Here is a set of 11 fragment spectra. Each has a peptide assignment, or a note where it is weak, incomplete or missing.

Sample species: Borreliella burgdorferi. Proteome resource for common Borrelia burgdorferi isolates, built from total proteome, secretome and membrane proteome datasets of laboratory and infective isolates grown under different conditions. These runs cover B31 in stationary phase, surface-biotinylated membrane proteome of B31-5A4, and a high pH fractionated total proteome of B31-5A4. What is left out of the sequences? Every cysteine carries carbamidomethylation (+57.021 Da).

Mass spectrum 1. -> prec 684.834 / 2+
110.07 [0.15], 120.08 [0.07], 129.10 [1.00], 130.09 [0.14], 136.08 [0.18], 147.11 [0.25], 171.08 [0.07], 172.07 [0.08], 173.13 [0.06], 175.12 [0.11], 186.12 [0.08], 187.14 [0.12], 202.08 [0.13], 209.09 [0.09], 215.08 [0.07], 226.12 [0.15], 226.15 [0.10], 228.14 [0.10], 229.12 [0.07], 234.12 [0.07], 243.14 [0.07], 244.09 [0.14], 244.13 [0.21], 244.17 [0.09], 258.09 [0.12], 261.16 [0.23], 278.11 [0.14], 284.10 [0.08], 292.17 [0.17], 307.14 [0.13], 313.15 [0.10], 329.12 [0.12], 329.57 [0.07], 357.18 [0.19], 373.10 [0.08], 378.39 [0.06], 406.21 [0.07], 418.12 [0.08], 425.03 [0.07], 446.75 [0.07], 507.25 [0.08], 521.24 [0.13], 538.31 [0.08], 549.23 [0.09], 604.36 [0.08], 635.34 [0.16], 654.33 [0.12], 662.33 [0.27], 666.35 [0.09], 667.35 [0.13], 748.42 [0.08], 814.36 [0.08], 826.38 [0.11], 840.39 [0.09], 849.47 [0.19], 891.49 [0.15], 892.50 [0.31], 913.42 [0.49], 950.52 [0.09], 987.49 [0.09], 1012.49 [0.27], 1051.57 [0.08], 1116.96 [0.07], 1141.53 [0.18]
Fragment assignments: -
Top hit: unidentified

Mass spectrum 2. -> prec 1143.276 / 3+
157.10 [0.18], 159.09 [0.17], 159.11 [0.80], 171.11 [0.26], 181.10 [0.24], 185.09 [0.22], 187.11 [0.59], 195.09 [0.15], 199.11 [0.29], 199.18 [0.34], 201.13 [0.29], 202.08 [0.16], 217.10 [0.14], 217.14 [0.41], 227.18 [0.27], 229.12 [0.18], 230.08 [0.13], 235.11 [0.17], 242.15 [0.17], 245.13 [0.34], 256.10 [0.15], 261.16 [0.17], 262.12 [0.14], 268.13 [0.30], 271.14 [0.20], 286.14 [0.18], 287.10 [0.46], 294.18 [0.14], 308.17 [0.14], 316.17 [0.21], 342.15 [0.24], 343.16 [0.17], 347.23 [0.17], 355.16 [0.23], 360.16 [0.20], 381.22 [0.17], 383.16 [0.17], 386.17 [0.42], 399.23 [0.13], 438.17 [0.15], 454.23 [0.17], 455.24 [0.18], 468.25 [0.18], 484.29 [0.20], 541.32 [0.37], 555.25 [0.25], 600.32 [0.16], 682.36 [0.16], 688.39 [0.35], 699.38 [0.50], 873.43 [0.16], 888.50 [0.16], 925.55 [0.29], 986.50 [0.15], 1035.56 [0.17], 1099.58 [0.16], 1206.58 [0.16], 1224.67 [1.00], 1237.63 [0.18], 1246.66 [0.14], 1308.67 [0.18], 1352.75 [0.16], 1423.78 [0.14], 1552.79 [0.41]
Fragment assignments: -
Top hit: unknown

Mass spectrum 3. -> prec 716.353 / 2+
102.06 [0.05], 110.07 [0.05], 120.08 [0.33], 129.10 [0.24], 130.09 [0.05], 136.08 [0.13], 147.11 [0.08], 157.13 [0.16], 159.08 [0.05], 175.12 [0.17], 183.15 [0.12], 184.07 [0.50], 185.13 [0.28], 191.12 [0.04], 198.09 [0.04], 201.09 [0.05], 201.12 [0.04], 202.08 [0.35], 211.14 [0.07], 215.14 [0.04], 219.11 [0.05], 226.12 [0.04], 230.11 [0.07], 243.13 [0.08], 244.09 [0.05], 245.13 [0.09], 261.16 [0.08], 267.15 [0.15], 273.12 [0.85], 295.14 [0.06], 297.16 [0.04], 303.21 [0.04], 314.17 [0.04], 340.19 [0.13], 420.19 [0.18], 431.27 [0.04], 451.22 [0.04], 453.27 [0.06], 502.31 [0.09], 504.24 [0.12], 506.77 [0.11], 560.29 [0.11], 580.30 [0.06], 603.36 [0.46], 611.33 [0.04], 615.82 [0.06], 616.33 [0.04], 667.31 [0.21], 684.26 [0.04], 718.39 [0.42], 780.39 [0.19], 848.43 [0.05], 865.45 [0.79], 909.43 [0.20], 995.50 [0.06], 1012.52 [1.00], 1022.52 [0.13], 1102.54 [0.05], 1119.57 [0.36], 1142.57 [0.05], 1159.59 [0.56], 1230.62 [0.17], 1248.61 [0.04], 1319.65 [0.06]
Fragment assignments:
| m/z | ion |
|---|---|
| 175.12 | y1 |
| 303.21 | y2 |
| 431.27 | y3 |
| 502.31 | y4 |
| 603.36 | y5 |
| 718.39 | y6 |
| 865.45 | y7 |
| 1012.52 | y8 |
| 506.77 | y8^2 |
| 1159.59 | y9 |
| 580.30 | y9^2 |
| 1230.62 | y10 |
| 615.82 | y10^2 |
| 201.09 | b2 |
| 848.43 | y7-NH3 |
| 995.50 | y8-NH3 |
| 1142.57 | y9-NH3 |
| 102.06 | a1 |
| 191.12 | internal AF-CO |
| 219.11 | internal AF |
| 267.15 | internal FF-CO |
| 295.14 | internal FF |
| 120.08 | F immonium |
| 616.33 | y10^2 13C |
Top hit: [+42.0106]-SAAFFFDTAQKR selected as M+1 (very likely, 90%)

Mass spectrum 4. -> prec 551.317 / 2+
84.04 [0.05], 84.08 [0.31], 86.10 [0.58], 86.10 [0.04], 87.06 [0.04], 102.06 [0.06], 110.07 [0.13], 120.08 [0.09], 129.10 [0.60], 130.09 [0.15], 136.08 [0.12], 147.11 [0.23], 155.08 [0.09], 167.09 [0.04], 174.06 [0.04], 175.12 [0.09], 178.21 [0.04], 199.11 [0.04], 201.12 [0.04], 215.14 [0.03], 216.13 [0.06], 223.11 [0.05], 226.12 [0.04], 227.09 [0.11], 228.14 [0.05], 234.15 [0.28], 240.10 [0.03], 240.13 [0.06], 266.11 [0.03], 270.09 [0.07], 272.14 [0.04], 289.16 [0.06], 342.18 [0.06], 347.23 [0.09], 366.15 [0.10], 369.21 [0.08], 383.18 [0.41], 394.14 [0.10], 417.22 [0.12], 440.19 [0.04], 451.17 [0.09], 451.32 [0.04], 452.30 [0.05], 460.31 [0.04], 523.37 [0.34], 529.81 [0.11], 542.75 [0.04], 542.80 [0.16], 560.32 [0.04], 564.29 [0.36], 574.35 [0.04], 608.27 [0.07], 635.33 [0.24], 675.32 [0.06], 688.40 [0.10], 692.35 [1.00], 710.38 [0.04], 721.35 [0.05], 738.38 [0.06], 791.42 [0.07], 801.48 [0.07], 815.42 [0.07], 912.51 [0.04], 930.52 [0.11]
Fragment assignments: -
Top hit: not identified

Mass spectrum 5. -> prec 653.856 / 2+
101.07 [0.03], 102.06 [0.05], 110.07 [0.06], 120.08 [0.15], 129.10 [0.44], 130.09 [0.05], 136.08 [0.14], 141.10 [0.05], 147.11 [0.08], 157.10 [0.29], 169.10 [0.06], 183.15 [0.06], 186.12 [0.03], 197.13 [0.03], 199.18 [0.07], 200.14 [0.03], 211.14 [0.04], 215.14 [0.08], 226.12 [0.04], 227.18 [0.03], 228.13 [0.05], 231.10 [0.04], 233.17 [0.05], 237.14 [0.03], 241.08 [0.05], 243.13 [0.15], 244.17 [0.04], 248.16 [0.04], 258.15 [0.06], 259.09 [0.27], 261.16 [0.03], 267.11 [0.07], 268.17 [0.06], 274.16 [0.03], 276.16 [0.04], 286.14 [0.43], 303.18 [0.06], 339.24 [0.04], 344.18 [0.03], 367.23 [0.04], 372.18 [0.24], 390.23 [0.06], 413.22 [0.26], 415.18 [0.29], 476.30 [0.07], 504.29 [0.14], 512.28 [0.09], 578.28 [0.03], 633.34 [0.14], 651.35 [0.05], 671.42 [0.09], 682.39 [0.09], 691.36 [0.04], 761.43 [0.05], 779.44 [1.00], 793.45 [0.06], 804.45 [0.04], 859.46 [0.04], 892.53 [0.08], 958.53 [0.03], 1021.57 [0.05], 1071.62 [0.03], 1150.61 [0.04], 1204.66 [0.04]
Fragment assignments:
| m/z | ion |
|---|---|
| 147.11 | y1 |
| 276.16 | y2 |
| 413.22 | y3 |
| 512.28 | y4 |
| 682.39 | y6 |
| 779.44 | y7 |
| 390.23 | y7^2 |
| 892.53 | y8 |
| 1021.57 | y9 |
| 1150.61 | y10 |
| 129.10 | y1-H2O |
| 130.09 | y1-NH3 |
| 258.15 | y2-H2O |
| 761.43 | y7-H2O |
| 268.17 | internal IPG |
| 367.23 | internal PGIV |
| 372.18 | internal EEI |
| 504.29 | internal PGIVH |
| 633.34 | internal PGIVHE |
| 102.06 | E immonium |
| 110.07 | H immonium |
Top hit: [+42.0106]-LEEIPGIVHEK selected as M+1 (near certain, 99%)

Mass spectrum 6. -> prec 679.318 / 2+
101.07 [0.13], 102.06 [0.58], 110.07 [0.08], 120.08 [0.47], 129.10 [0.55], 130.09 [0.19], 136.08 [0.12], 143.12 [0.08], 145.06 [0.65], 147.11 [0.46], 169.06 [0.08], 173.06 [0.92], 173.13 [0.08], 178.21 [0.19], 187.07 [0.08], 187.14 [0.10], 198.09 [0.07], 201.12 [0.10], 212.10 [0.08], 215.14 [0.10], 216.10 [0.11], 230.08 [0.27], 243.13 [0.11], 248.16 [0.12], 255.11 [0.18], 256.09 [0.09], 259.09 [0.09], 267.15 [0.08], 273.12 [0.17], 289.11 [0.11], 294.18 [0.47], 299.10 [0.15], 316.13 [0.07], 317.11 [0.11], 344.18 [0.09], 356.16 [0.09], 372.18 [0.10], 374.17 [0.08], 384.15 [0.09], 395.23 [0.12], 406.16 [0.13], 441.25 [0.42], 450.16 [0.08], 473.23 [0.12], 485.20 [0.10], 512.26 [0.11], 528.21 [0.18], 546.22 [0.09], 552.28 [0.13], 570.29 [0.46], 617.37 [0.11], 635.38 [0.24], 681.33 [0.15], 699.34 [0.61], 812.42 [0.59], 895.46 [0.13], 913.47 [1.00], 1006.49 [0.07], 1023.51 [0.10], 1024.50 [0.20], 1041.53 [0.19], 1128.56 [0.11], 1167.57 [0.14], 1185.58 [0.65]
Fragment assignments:
| m/z | ion |
|---|---|
| 147.11 | y1 |
| 294.18 | y2 |
| 441.25 | y3 |
| 570.29 | y4 |
| 699.34 | y5 |
| 812.42 | y6 |
| 913.47 | y7 |
| 1041.53 | y8 |
| 1128.56 | y9 |
| 1185.58 | y10 |
| 129.10 | y1-H2O |
| 130.09 | y1-NH3 |
| 552.28 | y4-H2O |
| 681.33 | y5-H2O |
| 895.46 | y7-H2O |
| 1023.51 | y8-H2O |
| 1024.50 | y8-NH3 |
| 512.26 | y8-H2O^2 |
| 1167.57 | y10-H2O |
| 145.06 | internal GS |
| 187.14 | internal TL-CO |
| 198.09 | internal SQ-H2O |
| 215.14 | internal TL |
| 216.10 | internal SQ |
| 243.13 | internal LE |
| 255.11 | internal GSQ-H2O |
| 259.09 | internal EE |
| 273.12 | internal GSQ |
| 344.18 | internal TLE |
| 372.18 | internal LEE |
| 374.17 | internal GSQT |
| 406.16 | internal EEF |
| 473.23 | internal TLEE |
| 101.07 | Q immonium |
| 102.06 | E immonium |
| 120.08 | F immonium |
Top hit: [+42.0106]-EGSQTLEEFFK selected as M+1 (very likely, 90%)

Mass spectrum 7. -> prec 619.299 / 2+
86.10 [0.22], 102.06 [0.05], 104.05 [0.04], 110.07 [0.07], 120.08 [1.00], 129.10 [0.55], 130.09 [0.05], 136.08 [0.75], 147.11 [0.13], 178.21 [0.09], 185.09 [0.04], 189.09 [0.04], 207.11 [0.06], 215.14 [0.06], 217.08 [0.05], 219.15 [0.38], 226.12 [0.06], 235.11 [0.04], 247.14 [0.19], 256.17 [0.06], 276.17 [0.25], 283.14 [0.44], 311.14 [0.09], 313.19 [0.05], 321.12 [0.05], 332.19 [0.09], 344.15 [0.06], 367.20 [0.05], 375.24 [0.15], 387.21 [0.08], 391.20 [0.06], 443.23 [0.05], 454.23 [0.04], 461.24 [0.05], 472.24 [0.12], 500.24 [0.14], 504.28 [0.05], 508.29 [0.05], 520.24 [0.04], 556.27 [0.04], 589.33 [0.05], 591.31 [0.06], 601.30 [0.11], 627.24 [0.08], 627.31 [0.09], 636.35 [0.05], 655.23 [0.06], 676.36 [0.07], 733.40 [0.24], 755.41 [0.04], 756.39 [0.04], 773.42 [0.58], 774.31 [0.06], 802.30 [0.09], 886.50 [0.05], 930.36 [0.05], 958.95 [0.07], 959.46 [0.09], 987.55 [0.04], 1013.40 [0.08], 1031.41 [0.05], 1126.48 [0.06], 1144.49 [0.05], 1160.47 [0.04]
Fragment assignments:
| m/z | ion |
|---|---|
| 147.11 | y1 |
| 332.19 | y3 |
| 461.24 | y4 |
| 589.33 | y5 |
| 676.36 | y6 |
| 773.42 | y7 |
| 387.21 | y7^2 |
| 886.50 | y8 |
| 129.10 | y1-H2O |
| 130.09 | y1-NH3 |
| 443.23 | y4-H2O |
| 755.41 | y7-H2O |
| 756.39 | y7-NH3 |
| 86.10 | L/I immonium |
| 102.06 | E immonium |
Top hit: [+42.0106]-QT[+79.9663]IPSKENAK (very likely, 90%)

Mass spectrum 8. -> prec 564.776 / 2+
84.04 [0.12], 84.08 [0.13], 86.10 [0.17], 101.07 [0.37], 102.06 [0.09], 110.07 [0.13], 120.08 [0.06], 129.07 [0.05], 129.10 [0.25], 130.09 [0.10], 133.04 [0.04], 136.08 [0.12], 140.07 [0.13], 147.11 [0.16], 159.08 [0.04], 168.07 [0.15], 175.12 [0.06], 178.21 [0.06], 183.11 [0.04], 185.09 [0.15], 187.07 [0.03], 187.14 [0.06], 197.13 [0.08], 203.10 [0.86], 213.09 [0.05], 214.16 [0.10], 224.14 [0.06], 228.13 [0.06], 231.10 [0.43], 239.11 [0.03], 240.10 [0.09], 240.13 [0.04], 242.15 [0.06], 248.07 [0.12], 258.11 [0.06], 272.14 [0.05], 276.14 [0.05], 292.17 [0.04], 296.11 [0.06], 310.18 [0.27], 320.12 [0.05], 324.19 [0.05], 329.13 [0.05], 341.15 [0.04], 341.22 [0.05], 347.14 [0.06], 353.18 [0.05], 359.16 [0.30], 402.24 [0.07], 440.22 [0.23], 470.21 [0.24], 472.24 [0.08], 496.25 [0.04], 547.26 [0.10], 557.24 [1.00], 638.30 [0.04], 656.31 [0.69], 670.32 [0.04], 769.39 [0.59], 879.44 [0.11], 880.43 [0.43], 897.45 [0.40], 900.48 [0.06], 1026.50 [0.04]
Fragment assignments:
| m/z | ion |
|---|---|
| 147.11 | y1 |
| 310.18 | y2 |
| 470.21 | y3 |
| 557.24 | y4 |
| 656.31 | y5 |
| 769.39 | y6 |
| 897.45 | y7 |
| 1026.50 | y8 |
| 231.10 | b2 |
| 359.16 | b3 |
| 472.24 | b4 |
| 129.10 | y1-H2O |
| 130.09 | y1-NH3 |
| 292.17 | y2-H2O |
| 638.30 | y5-H2O |
| 879.44 | y7-H2O |
| 880.43 | y7-NH3 |
| 440.22 | y7-H2O^2 |
| 213.09 | b2-H2O |
| 341.15 | b3-H2O |
| 203.10 | a2 |
| 214.16 | internal QL-CO |
| 240.10 | internal EQ-H2O |
| 242.15 | internal QL |
| 248.07 | internal SC |
| 258.11 | internal EQ |
| 329.13 | internal VSC-H2O |
| 341.22 | internal QLV |
| 347.14 | internal VSC |
| 84.04 | E-H2O immonium |
| 84.08 | K-NH3 immonium |
| 86.10 | L/I immonium |
| 101.07 | Q immonium |
| 102.06 | E immonium |
| 133.04 | C(cam) immonium |
| 136.08 | Y immonium |
Top hit: TEQLVSCYK selected as M+1 (near certain, 99%)

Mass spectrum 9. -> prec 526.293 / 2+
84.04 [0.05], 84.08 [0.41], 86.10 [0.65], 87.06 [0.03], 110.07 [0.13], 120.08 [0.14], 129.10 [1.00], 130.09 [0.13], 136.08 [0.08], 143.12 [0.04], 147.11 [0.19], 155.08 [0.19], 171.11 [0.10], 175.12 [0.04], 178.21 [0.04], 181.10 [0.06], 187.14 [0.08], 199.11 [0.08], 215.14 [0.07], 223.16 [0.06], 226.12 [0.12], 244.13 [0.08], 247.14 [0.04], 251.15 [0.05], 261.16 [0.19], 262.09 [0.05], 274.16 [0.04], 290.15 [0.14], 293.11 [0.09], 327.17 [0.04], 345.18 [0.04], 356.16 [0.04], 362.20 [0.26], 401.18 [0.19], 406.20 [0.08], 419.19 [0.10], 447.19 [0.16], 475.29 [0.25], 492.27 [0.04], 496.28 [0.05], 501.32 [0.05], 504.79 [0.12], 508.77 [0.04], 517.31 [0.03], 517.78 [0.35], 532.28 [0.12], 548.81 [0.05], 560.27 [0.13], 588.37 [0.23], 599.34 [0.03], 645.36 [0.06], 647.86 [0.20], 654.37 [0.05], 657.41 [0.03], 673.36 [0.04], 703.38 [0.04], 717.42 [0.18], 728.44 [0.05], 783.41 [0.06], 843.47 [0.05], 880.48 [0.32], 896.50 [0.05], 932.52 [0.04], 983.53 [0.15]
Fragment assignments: -
Top hit: unassigned

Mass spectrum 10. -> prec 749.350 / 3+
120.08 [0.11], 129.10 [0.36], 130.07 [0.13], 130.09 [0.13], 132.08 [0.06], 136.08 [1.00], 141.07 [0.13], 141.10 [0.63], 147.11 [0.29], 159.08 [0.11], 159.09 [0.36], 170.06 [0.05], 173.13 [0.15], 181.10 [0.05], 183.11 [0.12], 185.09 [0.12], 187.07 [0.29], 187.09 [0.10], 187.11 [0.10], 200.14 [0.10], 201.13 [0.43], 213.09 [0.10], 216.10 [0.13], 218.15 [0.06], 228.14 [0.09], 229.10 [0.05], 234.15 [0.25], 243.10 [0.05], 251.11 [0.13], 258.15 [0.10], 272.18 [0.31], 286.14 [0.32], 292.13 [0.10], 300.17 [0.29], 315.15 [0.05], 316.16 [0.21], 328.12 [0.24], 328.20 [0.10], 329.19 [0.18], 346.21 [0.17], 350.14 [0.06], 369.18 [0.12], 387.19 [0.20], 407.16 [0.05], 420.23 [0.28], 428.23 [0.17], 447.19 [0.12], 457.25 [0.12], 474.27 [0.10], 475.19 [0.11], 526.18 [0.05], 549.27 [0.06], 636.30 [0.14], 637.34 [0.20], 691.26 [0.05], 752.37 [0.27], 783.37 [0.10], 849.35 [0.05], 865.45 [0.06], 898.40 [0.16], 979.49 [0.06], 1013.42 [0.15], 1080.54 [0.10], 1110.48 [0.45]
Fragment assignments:
| m/z | ion |
|---|---|
| 147.11 | y1 |
| 218.15 | y2 |
| 346.21 | y3 |
| 474.27 | y4 |
| 637.34 | y5 |
| 752.37 | y6 |
| 865.45 | y7 |
| 979.49 | y8 |
| 1080.54 | y9 |
| 300.17 | b2 |
| 428.23 | b3 |
| 129.10 | y1-H2O |
| 130.09 | y1-NH3 |
| 200.14 | y2-H2O |
| 201.13 | y2-NH3 |
| 328.20 | y3-H2O |
| 329.19 | y3-NH3 |
| 457.25 | y4-NH3 |
| 272.18 | a2 |
| 407.16 | internal DYQ |
| 136.08 | Y immonium |
| 159.09 | W immonium |
Top hit: IWQMNNN[+0.9840]TYTNIDYQQAK (long shot, 30%); IWQMN[+0.9840]NNTYTNIDYQQAK (long shot, 25%); IWQMNN[+0.9840]NTYTNIDYQQAK (long shot, 25%); IWQMNNNTYTNIDYQQAK selected as M+1 (long shot, 20%)

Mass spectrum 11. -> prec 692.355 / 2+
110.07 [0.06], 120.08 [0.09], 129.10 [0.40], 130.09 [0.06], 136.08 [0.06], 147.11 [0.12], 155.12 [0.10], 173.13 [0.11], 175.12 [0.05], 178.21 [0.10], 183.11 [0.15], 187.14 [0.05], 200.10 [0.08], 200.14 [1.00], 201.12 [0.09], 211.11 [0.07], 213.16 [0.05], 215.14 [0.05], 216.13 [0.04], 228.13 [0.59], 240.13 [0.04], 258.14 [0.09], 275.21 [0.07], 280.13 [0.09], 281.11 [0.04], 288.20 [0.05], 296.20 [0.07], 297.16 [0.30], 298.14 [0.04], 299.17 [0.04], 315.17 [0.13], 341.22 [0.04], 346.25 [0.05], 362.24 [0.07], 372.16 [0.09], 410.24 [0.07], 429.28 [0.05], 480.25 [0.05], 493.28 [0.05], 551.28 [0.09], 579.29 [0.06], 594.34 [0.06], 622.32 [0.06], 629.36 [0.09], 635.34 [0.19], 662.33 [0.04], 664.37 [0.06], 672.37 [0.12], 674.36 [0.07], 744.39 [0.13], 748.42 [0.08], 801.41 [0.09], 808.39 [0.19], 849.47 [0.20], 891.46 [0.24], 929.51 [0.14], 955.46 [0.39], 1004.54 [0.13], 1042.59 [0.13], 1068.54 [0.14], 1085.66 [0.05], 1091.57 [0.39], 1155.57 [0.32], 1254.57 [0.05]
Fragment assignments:
| m/z | ion |
|---|---|
| 147.11 | y1 |
| 275.21 | y2 |
| 346.25 | y3 |
| 493.28 | y4 |
| 622.32 | y5 |
| 808.39 | y7 |
| 955.46 | y8 |
| 1068.54 | y9 |
| 1155.57 | y10 |
| 228.13 | b2 |
| 315.17 | b3 |
| 129.10 | y1-H2O |
| 130.09 | y1-NH3 |
| 429.28 | y4-CH4SO |
| 629.36 | y6-CH4SO |
| 744.39 | y7-CH4SO |
| 891.46 | y8-CH4SO |
| 1004.54 | y9-CH4SO |
| 1091.57 | y10-CH4SO |
| 211.11 | b2-NH3 |
| 297.16 | b3-H2O |
| 298.14 | b3-NH3 |
| 410.24 | b4-H2O |
| 200.14 | a2 |
| 173.13 | internal LS-CO |
| 183.11 | internal LS-H2O |
| 201.12 | internal LS |
| 120.08 | F immonium |
Top hit: NLSLFDAEM[+15.9949]AKK selected as M+1 (near certain, 99%)